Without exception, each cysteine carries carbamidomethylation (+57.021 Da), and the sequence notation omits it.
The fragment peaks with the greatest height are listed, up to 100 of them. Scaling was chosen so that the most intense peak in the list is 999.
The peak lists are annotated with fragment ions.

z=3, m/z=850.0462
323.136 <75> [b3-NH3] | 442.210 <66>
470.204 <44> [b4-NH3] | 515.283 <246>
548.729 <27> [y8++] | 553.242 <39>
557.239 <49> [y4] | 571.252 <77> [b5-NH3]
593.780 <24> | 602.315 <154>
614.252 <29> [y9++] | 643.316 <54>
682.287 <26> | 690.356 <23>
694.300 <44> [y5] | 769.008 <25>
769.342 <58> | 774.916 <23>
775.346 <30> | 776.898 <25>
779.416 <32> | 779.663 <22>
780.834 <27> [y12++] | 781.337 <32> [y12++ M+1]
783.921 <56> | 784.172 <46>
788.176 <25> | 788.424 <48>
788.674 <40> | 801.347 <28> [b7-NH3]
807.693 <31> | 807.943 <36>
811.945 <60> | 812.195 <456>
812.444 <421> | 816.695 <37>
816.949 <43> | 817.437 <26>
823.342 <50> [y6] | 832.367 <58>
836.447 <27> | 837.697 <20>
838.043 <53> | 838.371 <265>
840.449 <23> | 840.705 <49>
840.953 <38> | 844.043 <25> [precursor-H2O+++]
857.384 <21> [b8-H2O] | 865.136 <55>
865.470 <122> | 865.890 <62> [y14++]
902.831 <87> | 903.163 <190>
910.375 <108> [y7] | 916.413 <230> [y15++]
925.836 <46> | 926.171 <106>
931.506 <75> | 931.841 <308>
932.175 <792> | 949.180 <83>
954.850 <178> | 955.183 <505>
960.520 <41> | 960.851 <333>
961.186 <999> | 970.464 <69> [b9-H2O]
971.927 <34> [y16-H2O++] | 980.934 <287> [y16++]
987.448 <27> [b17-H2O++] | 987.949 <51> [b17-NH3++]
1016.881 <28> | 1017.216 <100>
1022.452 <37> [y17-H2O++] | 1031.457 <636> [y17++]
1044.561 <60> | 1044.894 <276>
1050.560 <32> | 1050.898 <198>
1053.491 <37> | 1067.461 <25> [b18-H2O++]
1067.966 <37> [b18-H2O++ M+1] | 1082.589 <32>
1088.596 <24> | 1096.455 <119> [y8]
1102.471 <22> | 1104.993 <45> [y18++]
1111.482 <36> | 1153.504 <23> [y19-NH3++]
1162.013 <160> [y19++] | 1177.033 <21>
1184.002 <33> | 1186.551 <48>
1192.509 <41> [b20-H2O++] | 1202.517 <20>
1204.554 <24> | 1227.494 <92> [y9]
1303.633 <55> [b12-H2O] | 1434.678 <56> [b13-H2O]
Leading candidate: QPNFTETGIFSVMWSEHCSYK (0.99)
Chemical formula: C114H162N28O35S2
Monoisotopic mass: 2547.1199 Da
Matched intensity: 26%
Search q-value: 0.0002
Protein's organism: Staphylococcus aureus
Measured neutral mass: 2547.117 Da
Order not fixed by the main ion series: Q1-P2, G8-I9, F10-V12, C18-K21

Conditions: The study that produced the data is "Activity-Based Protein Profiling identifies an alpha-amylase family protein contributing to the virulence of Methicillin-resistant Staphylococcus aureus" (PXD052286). The biological material was derived from Staphylococcus aureus. Recorded for this sample: strain: USA300 JE2; material: cells; medium: tryptic soy agar with 100 mM MgCl2; time: 24 h growth; extract: streptavidin enrichment of probe-labelled proteins. The protein sample was treated with trypsin for digestion. Fragmentation was carried out by CID, with LTQ Orbitrap as the instrument.